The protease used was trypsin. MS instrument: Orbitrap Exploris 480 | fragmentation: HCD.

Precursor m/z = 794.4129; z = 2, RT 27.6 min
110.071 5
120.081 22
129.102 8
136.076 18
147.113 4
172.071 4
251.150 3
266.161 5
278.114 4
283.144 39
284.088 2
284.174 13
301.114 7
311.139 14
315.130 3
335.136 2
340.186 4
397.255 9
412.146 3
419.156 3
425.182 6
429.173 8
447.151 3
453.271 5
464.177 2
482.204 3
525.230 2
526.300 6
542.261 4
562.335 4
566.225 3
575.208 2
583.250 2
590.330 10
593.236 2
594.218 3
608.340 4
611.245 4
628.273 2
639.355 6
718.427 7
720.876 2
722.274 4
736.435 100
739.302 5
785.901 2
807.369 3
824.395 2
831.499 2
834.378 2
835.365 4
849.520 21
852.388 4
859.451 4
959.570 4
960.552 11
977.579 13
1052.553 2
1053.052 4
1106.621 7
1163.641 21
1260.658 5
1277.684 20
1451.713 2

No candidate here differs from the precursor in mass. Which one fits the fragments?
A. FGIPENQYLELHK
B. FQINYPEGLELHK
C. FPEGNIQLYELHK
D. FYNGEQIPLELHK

D fits best.

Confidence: 0.99
Interpreted peaks: imm(H) = 110.07, imm(F) = 120.08, y1-18 = 129.10, imm(Y) = 136.08, y1 = 147.11, int(NG) = 172.07, int(LH) = 251.15, y2-18 = 266.16, int(YN) = 278.11, a2 = 283.14, y2 = 284.17, int(NGE) = 301.11, b2 = 311.14, int(GEQ) = 315.13, int(YNG) = 335.14, int(PLE) = 340.19, y3 = 397.26, b3 = 425.18, int(NGEQ) = 429.17, int(IPLE) = 453.27, int(YNGE) = 464.18, b4 = 482.20, y4 = 526.30, a5 = 583.25, int(PLELH) = 590.33, b5-18 = 593.24, b5-17 = 594.22, b5 = 611.25, y6-18 = 718.43, y12^2+ = 720.88, b6-17 = 722.27, y6 = 736.44, b6 = 739.30, prec-17^2+ = 785.90, a7 = 824.40, b7-18 = 834.38, b7-17 = 835.37, y7 = 849.52, b7 = 852.39, y8-18 = 959.57, y8-17 = 960.55, y8 = 977.58, y9 = 1106.62, y10 = 1163.64, y11-17 = 1260.66, y11 = 1277.68